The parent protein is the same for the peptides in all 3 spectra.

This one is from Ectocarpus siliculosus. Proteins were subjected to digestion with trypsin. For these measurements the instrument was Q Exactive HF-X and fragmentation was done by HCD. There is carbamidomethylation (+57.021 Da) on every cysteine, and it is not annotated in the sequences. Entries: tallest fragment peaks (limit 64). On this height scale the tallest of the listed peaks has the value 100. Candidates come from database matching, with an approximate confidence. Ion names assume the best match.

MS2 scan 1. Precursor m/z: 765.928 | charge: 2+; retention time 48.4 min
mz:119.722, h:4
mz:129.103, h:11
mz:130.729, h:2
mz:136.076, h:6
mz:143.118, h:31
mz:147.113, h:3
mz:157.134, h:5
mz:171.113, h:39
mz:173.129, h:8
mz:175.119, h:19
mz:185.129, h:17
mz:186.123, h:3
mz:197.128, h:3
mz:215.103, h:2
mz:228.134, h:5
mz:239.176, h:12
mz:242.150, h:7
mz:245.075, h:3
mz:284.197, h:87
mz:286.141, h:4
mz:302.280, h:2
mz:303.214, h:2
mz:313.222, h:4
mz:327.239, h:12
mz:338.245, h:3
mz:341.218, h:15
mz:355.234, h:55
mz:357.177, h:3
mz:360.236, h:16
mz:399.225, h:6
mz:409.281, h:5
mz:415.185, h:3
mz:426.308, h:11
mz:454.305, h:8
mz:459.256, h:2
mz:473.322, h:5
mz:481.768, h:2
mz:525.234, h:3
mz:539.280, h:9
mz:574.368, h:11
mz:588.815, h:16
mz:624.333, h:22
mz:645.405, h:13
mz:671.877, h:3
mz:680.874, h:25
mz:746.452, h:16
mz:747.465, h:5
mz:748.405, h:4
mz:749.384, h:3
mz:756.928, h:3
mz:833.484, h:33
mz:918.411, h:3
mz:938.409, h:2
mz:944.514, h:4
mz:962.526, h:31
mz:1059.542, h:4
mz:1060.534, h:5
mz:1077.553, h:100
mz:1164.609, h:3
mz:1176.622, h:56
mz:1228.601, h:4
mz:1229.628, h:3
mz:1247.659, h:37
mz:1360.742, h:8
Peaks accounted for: [(175.119, "y1"), (303.214, "y2"), (360.236, "y3"), (473.322, "y4"), (574.368, "y5"), (645.405, "y6"), (746.452, "y7"), (833.484, "y8"), (962.526, "y9"), (481.768, "y9^2"), (1077.553, "y10"), (539.280, "y10^2"), (1176.622, "y11"), (588.815, "y11^2"), (1247.659, "y12"), (624.333, "y12^2"), (1360.742, "y13"), (680.874, "y13^2"), (171.113, "b2"), (284.197, "b3"), (355.234, "b4"), (454.305, "b5"), (944.514, "y9-H2O"), (1059.542, "y10-H2O"), (1060.534, "y10-NH3"), (143.118, "a2"), (327.239, "a4"), (426.308, "a5"), (756.928, "precursor-H2O^2"), (157.134, "internal LA-CO"), (185.129, "internal LA"), (186.123, "internal GK"), (215.103, "internal VD"), (245.075, "internal DE"), (286.141, "internal AVD"), (399.225, "internal LAVD"), (415.185, "internal AVDE")]
Peptide candidates:
1. GILAVDESTATIGKR (high, 99%)

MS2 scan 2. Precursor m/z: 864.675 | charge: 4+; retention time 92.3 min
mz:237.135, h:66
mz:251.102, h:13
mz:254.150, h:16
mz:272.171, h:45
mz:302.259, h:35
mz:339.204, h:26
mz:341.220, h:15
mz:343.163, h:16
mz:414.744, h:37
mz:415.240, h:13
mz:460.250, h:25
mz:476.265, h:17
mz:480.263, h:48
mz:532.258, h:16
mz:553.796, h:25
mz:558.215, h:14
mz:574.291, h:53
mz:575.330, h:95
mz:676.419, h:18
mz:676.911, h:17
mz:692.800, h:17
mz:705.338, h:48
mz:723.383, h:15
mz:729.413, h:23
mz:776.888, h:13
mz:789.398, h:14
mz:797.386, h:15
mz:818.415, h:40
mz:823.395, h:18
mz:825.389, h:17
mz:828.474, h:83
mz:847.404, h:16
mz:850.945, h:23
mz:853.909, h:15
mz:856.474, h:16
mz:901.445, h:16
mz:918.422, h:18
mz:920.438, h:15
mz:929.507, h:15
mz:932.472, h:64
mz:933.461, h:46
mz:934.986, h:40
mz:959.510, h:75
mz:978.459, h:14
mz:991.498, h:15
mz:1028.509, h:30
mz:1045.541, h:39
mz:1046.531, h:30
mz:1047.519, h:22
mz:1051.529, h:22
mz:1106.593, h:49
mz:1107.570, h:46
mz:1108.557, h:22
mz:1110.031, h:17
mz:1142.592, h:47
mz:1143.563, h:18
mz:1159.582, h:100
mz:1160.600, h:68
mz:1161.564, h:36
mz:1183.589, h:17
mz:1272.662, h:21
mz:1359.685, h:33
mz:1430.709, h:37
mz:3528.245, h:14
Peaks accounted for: [(272.171, "y2"), (460.250, "y4"), (574.291, "y5"), (705.338, "y6"), (818.415, "y7"), (932.472, "y8"), (1045.541, "y9"), (1159.582, "y10"), (1272.662, "y11"), (1359.685, "y12"), (237.135, "b2"), (476.265, "b5"), (575.330, "b6"), (729.413, "b8"), (828.474, "b9"), (414.744, "b9^2"), (959.510, "b10"), (480.263, "b10^2"), (1106.593, "b11"), (553.796, "b11^2"), (1028.509, "y9-NH3"), (254.150, "internal VPG"), (339.204, "internal VPAA"), (341.220, "internal INL"), (532.258, "internal PGVMF")]
Peptide candidates:
1. HVPAAVPGVMFLSGGMSEEEASINLNLMNSTPR (high, 99%)

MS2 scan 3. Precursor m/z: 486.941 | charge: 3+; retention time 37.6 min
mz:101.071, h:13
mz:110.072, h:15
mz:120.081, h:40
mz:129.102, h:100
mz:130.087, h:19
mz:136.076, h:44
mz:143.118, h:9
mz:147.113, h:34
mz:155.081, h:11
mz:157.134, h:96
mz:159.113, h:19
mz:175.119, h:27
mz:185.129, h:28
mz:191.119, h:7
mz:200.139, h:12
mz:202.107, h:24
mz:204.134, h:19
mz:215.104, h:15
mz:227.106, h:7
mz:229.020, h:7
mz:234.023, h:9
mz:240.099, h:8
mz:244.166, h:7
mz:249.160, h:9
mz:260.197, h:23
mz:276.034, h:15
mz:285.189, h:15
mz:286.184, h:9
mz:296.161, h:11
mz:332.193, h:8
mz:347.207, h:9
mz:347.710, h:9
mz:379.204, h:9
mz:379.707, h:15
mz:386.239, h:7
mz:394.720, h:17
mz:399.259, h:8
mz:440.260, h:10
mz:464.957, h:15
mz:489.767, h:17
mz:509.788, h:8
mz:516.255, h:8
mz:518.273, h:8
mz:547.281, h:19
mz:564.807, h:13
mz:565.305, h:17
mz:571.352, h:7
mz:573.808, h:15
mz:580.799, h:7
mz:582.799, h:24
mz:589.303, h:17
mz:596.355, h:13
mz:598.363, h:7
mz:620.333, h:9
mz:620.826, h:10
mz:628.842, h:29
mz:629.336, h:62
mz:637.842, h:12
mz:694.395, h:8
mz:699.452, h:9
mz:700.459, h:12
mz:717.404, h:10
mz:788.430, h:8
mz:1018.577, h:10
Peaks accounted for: [(147.113, "y1"), (204.134, "y2"), (332.193, "y3"), (518.273, "y4"), (589.303, "y5"), (717.404, "y6"), (1018.577, "y9"), (509.788, "y9^2"), (637.842, "y11^2"), (694.395, "y12^2"), (185.129, "b2"), (129.102, "y1-H2O"), (130.087, "y1-NH3"), (564.807, "y10-H2O^2"), (565.305, "y10-NH3^2"), (628.842, "y11-H2O^2"), (296.161, "b3-NH3"), (157.134, "a2"), (285.189, "a3"), (101.071, "imm Q")]
Peptide candidates:
1. ALQQSTLKAWQGK (high, 99%)

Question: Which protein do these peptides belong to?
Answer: Fructose-bisphosphate aldolase (FBA1, D7FNZ9).

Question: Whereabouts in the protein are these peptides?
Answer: GILAVDESTATIGKR (63-77), HVPAAVPGVMFLSGGMSEEEASINLNLMNSTPR (295-327), ALQQSTLKAWQGK (340-352).

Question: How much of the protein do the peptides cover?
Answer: Covered: 61 of 397 residues = 15%.